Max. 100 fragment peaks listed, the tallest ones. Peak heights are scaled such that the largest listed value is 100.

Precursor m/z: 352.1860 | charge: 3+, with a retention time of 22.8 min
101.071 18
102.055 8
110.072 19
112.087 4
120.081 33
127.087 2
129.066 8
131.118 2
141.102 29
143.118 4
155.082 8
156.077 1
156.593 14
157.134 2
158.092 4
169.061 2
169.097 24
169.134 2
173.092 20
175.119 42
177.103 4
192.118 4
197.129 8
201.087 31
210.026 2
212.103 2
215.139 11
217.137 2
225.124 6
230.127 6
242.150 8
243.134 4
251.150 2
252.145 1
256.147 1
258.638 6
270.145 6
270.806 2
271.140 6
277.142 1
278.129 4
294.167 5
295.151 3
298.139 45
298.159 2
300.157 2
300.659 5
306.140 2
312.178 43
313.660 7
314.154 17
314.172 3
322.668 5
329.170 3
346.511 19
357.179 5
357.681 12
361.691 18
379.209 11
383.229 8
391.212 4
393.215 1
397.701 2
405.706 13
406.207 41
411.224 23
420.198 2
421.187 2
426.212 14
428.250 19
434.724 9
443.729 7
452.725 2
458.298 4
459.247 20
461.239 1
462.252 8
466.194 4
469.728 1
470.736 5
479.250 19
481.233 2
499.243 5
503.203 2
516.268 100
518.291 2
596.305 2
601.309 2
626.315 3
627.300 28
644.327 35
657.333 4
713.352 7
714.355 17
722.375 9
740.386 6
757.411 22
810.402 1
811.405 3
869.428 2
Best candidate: PAELQGFHR
Assignment confidence: almost certain
Mods: none
Formula: C47H71N15O13
Calculated mass: 1053.5356 Da
Precursor mass error: +0.6 ppm
Backbone bonds with an ion: 8 of 8
Protein match: MAP kinase-interacting serine/threonine-protein kinase 2 (MKNK2, Q9HBH9)
Position in protein: 6-14
Protein's organism: Homo sapiens
Residues the ladder does not order: none
Peak assignments:
175.119,y1
312.178,y2
156.593,y2++
459.247,y3
230.127,y3++
516.268,y4
258.638,y4++
644.327,y5
322.668,y5++
757.411,y6
379.209,y6++
443.729,y7++
479.250,y8++
169.097,b2
298.139,b3
411.224,b4
596.305,b6
158.092,y1-NH3
294.167,y2-H2O
295.151,y2-NH3
499.243,y4-NH3
627.300,y5-NH3
314.154,y5-NH3++
740.386,y6-NH3
869.428,y7-NH3
434.724,y7-H2O++
470.736,y8-NH3++
393.215,b4-H2O
141.102,a2
270.145,a3
383.229,a4
346.511,parent-NH3+++
173.092,AE-CO internal
201.087,AE internal
215.139,EL-CO internal
225.124,EL-H2O internal
242.150,LQ internal
243.134,EL internal
314.172,AEL internal
101.071,immonium Q
102.055,immonium E
110.072,immonium H
112.087,immonium R-NH3
120.081,immonium F

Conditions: Sample source (organism): Homo sapiens. The sample: strain: U2OS; material: cells; method: Q Exactive HF; fraction: F3. For digestion, trypsin was used. The method of fragmentation was HCD.